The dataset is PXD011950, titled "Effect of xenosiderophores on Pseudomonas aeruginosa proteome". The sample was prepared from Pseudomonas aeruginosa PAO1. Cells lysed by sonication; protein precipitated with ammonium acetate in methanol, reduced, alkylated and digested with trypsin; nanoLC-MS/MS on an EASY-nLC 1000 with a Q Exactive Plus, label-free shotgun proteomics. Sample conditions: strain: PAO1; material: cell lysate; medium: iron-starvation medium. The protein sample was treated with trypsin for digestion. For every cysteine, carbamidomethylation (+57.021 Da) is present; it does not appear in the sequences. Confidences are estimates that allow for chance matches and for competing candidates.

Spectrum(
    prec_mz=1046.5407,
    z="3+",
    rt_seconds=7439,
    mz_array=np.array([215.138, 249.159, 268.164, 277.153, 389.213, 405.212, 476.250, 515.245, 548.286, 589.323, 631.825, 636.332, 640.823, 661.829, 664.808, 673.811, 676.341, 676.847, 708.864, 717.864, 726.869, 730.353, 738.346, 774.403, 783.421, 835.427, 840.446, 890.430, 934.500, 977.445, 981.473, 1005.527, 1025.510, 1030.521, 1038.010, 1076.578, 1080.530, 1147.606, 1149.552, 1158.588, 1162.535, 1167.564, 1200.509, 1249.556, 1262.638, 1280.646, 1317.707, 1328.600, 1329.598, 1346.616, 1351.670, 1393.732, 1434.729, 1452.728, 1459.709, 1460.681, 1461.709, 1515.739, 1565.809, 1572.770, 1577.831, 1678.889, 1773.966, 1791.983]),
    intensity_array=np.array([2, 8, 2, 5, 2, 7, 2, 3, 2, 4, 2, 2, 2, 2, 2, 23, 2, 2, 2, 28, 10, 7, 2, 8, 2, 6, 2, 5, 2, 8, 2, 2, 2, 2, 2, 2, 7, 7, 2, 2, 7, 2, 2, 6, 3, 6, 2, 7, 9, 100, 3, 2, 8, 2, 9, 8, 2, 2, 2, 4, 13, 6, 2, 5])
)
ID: YLQADFDKVSIATLLLPSGQSGDESLNQK [very high]
Error: +2.4 ppm | Bonds covered: 19 of 28 | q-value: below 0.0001 | Protein: Catabolite repression control protein (crc, G3XDB0) | Neutral mass: 3136.600 Da | Residues whose order the peaks leave open: Y1-L2, D5-F6, D7-K8, G19-Q20, G22-E24, S25-L26, N27-K29
Peak annotations:
| m/z | ion |
|---|---|
| 215.138 | int. TL |
| 249.159 | a2 |
| 277.153 | b2 |
| 389.213 | y3 |
| 405.212 | b3 |
| 476.250 | b4 |
| 589.323 | y5 |
| 631.825 | b11-18(2+) |
| 640.823 | b11(2+) |
| 664.808 | y13-18(2+) |
| 673.811 | y13(2+) |
| 676.341 | b12(2+) |
| 676.847 | b12(2+) 13C |
| 717.864 | b13-18(2+) |
| 726.869 | b13(2+) |
| 730.353 | y14(2+) |
| 738.346 | b6 |
| 774.403 | b14-18(2+) |
| 783.421 | b14(2+) |
| 890.430 | y8 |
| 977.445 | y9 |
| 981.473 | b8 |
| 1080.530 | b9 |
| 1149.552 | b10-18 |
| 1162.535 | y11 |
| 1167.564 | b10 |
| 1249.556 | y12 |
| 1262.638 | b11-18 |
| 1280.646 | b11 |
| 1328.600 | y13-18 |
| 1329.598 | y13-17 |
| 1346.616 | y13 |
| 1351.670 | b12 |
| 1434.729 | b13-18 |
| 1452.728 | b13 |
| 1459.709 | y14 |
| 1565.809 | b14 |
| 1572.770 | y15 |
| 1678.889 | b15 |
| 1773.966 | b16-18 |
| 1791.983 | b16 |
Likely co-fragmented peptide: IANDTPYGLAAAVWTSNLSK, 2+, precursor 1046.54. Ions: b5 515.245, y7 835.427, y8 934.500, y9 1005.527, y11 1147.606, y13 1317.707, y15 1577.831